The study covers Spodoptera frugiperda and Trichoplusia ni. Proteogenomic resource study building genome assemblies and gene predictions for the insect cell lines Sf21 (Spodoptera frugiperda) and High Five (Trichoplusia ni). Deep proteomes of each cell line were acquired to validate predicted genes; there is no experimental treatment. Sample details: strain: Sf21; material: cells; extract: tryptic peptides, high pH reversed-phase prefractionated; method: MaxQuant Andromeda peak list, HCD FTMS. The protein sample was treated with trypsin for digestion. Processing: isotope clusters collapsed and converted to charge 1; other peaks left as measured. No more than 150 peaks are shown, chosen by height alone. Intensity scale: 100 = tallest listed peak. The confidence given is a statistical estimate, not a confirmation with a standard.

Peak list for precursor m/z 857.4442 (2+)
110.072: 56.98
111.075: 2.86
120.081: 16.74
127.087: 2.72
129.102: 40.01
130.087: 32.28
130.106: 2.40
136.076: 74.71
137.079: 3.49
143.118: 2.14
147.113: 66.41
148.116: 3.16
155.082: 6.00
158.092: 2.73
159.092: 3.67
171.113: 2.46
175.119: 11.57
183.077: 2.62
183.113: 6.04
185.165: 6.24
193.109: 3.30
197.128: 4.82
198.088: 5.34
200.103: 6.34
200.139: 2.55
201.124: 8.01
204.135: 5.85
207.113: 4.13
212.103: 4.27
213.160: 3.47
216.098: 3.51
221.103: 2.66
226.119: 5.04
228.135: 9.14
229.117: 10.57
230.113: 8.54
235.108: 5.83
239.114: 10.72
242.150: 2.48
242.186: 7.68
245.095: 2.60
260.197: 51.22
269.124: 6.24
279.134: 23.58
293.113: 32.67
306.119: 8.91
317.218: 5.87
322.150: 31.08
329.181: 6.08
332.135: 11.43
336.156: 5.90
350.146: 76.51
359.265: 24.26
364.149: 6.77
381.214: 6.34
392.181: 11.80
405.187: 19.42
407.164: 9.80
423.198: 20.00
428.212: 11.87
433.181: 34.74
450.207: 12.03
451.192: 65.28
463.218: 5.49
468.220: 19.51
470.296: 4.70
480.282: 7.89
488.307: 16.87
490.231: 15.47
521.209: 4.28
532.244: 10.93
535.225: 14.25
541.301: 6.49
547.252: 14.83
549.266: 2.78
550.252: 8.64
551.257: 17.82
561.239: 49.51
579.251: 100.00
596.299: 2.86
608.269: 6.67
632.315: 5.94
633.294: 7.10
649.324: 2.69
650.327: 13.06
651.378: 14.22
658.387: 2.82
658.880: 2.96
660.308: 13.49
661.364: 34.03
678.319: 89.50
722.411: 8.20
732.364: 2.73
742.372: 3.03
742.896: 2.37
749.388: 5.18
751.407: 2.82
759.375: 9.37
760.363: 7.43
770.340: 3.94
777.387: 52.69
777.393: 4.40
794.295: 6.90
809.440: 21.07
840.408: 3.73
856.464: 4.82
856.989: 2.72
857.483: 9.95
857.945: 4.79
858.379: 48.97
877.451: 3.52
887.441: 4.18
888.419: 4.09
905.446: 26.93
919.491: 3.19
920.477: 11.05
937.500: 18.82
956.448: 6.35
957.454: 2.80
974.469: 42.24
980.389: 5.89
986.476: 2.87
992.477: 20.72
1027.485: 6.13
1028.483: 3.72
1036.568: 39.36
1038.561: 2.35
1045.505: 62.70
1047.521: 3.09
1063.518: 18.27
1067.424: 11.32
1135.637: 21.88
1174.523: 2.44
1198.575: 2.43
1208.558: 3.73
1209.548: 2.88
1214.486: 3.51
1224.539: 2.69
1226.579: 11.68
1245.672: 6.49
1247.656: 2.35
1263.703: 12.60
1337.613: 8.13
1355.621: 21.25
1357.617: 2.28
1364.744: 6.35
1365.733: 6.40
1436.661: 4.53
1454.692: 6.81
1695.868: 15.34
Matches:
1. YGVRVNSEGTYLDLK (confidence 0.90)
Modifications: none
Molecular formula: C76H120N20O25
Calculated mass: 1712.8733 Da
Error: +0.3 ppm
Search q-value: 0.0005
Measured neutral mass: 1712.874 Da
Marked peaks:
ion	m/z
y_1-18	129.102
y_1-17	130.087
y_1-18 iso1	130.106
imm(Y)	136.076
imm(Y) iso1	137.079
y_1	147.113
y_1 iso1	148.116
y_2-18	242.186
y_2	260.197
YLD internal	392.181
y_4-18	470.296
y_4	488.307
y_5	651.378
b_7-17	759.375
y_7	809.440
a_8	877.451
b_8-18	887.441
b_8-17	888.419
b_8	905.446
y_8-18	920.477
b_10-18	1045.505
b_10	1063.518
b_11	1226.579
b_13	1454.692